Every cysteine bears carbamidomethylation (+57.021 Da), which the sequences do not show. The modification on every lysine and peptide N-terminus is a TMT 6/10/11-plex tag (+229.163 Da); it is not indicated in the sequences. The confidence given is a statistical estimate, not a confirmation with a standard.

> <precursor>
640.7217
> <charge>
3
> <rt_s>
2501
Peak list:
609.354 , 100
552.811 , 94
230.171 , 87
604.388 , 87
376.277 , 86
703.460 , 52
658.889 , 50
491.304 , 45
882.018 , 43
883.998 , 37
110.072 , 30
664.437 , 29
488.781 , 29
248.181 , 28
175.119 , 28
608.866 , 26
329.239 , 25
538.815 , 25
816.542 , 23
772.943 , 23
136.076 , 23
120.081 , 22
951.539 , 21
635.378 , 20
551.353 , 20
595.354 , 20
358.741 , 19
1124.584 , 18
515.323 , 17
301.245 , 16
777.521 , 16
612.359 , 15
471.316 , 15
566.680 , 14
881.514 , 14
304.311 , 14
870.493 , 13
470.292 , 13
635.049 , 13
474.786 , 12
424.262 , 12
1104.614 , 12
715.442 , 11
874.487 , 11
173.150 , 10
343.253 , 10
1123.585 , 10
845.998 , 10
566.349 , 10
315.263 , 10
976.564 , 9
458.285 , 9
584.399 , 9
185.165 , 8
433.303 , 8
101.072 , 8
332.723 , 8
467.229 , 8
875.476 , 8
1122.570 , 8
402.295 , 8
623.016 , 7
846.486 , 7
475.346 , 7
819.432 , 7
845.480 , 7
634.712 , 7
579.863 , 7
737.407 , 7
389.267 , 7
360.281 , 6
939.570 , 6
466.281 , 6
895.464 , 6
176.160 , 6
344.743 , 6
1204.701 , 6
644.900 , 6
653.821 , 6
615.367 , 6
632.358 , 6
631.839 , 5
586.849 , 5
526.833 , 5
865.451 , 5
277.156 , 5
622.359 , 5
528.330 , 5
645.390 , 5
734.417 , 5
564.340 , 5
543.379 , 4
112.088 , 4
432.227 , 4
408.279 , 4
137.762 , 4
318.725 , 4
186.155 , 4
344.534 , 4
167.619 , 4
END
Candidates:
1. KEMEQLVLDK, probability 0.99
Chemical formula: C77[13C]12H153N16[15N]3O24S | Mass error: +3.3 ppm | Matched intensity: 46% | Bonds covered: 8 of 9 | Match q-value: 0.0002 | Source protein: Synapse-associated protein 1 (Syap1, A6K2N4) | Position in protein: 301-310 | Protein's organism: Rattus norvegicus | Observed mass: 1919.143 Da
What each peak is: y(1) at 376.277; y(2) at 491.304; y(3) at 604.388; y(4) at 703.460; y(5) at 816.542; b(2)++ at 358.741; b(3)++ at 424.262; b(4) at 976.564; b(4)++ at 488.781; b(5) at 1104.614; b(5)++ at 552.811; b(6)++ at 609.354; b(7)++ at 658.889; b(9)++ at 772.943; precursor-H2O+++ at 634.712; precursor-NH3+++ at 635.049; immonium Q at 101.072; cleaved tag at 230.171; precursor-NH3+++ M+1 at 635.378

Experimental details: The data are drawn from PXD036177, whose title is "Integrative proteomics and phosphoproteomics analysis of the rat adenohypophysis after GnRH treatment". The sample under study is from Rattus norvegicus. Sample conditions: material: adenohypophysis; multiplexed conditions: negative control and GnRH (gonadorelin) treated. Digested with trypsin. Acquisition: HCD on Q Exactive HF.